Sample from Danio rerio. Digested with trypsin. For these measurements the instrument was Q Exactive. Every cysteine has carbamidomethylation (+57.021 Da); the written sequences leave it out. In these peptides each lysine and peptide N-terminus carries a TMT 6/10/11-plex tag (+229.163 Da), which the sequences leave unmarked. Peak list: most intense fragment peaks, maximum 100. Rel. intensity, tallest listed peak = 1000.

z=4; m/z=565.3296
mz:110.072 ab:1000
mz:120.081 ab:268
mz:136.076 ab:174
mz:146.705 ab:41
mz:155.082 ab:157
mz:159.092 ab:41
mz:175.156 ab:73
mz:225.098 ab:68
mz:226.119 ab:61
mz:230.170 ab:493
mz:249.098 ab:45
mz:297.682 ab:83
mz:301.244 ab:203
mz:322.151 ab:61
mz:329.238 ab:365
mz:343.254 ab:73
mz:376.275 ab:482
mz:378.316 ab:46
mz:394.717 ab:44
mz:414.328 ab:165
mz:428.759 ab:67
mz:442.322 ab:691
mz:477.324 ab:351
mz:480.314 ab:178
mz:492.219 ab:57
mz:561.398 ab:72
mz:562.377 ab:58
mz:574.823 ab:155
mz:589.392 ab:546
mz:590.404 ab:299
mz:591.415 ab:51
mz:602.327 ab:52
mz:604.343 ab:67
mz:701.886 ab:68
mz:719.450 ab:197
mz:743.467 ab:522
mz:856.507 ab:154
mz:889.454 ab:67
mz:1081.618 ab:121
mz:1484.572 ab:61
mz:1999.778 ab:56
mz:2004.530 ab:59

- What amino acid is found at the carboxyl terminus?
  Lysine, written K.

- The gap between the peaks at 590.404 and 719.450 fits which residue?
  It works out to 129.046, which fits glutamate (E) (residue mass 129.043).

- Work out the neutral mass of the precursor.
  2257.289 Da, obtained as 4 × (m/z − 1.00728).

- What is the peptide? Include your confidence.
  - VIFPGLPSHPQHELTK (0.99)

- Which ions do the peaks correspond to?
  110.072 [Imm-H]; 120.081 [Imm-F]; 155.082 [internal-PG]; 225.098 [internal-SH]; 226.119 [internal-PQ]; 230.170 [cleaved tag]; 301.244 [a1+]; 322.151 [internal-PSH]; 329.238 [b1+]; 376.275 [y1+]; 414.328 [a2+]; 428.759 [y5++]; 442.322 [b2+]; 477.324 [y2+]; 492.219 [internal-PQHE]; 561.398 [a3+]; 589.392 [b3+]; 590.404 [y3+]; 701.886 [y10++]; 719.450 [y4+]; 743.467 [b5+]; 856.507 [y5+]; 1081.618 [y7+]